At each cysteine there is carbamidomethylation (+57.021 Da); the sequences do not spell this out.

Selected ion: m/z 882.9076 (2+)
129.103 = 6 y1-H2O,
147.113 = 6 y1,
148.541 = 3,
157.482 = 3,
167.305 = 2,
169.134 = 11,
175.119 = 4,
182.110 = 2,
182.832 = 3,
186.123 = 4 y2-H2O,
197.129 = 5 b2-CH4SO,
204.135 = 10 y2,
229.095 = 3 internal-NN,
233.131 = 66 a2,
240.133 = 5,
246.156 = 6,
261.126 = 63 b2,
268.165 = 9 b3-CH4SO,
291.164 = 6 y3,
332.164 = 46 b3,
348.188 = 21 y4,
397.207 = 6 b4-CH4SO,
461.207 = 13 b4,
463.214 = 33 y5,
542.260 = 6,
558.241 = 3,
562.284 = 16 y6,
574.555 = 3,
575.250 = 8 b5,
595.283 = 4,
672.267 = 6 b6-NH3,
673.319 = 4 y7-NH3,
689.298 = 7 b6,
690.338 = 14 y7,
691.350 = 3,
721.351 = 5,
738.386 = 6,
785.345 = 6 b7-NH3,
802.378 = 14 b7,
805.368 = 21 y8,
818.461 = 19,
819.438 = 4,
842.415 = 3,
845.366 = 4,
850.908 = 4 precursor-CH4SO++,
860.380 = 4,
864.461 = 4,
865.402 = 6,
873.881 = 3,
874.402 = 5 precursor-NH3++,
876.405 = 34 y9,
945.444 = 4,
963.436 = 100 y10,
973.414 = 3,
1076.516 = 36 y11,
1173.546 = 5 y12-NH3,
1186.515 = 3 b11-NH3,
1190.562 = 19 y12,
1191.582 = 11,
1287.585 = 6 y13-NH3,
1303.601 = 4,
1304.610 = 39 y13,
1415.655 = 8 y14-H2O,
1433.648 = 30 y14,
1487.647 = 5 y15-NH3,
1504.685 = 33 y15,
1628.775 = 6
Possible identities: {"M(ox)LAENNLSADQVDGSGK": "99%"}
Mods: oxidation on M1
Theoretical neutral mass: 1763.7996 Da
Mass error: +0.6 ppm
Backbone bonds with an ion: 15 of 16
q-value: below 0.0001
Residues the ladder does not order: M1-L2

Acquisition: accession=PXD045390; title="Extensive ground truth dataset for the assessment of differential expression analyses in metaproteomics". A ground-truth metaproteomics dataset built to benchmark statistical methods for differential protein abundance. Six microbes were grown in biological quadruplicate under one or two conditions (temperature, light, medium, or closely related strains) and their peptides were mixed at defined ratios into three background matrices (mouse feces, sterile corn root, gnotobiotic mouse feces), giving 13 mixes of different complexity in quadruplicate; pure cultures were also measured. Digestion was done with trypsin. The instrument in this experiment was Orbitrap Exploris 480; ions were fragmented by HCD.